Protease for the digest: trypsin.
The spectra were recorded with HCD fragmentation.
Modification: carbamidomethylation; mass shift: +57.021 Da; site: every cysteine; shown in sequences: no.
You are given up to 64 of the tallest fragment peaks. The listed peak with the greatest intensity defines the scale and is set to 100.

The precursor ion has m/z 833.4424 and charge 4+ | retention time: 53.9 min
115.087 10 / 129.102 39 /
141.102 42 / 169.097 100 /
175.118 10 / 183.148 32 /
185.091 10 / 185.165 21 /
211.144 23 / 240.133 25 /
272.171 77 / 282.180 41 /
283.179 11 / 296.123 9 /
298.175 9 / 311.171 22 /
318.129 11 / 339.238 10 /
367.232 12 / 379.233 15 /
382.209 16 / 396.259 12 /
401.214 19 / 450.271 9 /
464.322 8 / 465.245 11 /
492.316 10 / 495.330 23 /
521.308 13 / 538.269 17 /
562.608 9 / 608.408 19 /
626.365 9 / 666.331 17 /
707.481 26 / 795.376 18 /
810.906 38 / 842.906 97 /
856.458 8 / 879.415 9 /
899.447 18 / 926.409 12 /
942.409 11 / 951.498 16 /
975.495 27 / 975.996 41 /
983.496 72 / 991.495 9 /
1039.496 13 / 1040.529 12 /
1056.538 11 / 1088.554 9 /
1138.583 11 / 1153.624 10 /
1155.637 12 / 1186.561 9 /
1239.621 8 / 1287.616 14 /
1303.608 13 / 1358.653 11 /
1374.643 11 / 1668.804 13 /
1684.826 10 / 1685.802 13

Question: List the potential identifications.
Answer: {"VLKGPLVMTESPLPALPAAAATFLM[Oxidation]EQHEPR": "90%", "VLKGPLVM[Oxidation]TESPLPALPAAAATFLMEQHEPR": "5%"}

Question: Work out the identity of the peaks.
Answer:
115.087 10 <n/a> / 129.102 39 <n/a> /
141.102 42 <n/a> / 169.097 100 <n/a> /
175.118 10 <y1> / 183.148 32 <n/a> /
185.091 10 <n/a> / 185.165 21 <a2> /
211.144 23 <n/a> / 240.133 25 <internal PAA> /
272.171 77 <y2> / 282.180 41 <internal LPA> /
283.179 11 <n/a> / 296.123 9 <n/a> /
298.175 9 <internal SPL> / 311.171 22 <internal PAAA> /
318.129 11 <internal TES> / 339.238 10 <n/a> /
367.232 12 <internal GPLV> / 379.233 15 <internal PLPA> /
382.209 16 <internal PAAAA> / 396.259 12 <internal LKGP> /
401.214 19 <y3> / 450.271 9 <internal PALPA> /
464.322 8 <n/a> / 465.245 11 <n/a> /
492.316 10 <internal PLPAL> / 495.330 23 <b5> /
521.308 13 <internal PALPAA> / 538.269 17 <y4> /
562.608 9 <n/a> / 608.408 19 <b6> /
626.365 9 <n/a> / 666.331 17 <y5> /
707.481 26 <b7> / 795.376 18 <y6> /
810.906 38 <y15-CH4SO^2> / 842.906 97 <y15^2> /
856.458 8 <n/a> / 879.415 9 <n/a> /
899.447 18 <y16^2> / 926.409 12 <n/a> /
942.409 11 <y7> / 951.498 16 <y18-CH4SO^2> /
975.495 27 <n/a> / 975.996 41 <n/a> /
983.496 72 <y18^2> / 991.495 9 <y8-CH4SO> /
1039.496 13 <n/a> / 1040.529 12 <n/a> /
1056.538 11 <n/a> / 1088.554 9 <y20^2> /
1138.583 11 <n/a> / 1153.624 10 <n/a> /
1155.637 12 <b11> / 1186.561 9 <n/a> /
1239.621 8 <n/a> / 1287.616 14 <n/a> /
1303.608 13 <y10> / 1358.653 11 <n/a> /
1374.643 11 <y11> / 1668.804 13 <n/a> /
1684.826 10 <y15> / 1685.802 13 <n/a>

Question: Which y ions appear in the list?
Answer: y1, y2, y3, y4, y5, y6, y7, y10, y11, y15, y16, y18 and y20.

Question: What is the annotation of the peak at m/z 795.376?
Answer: m/z 795.376 is labelled y6, which refers to the last 6 residues (EQHEPR), charge 1+.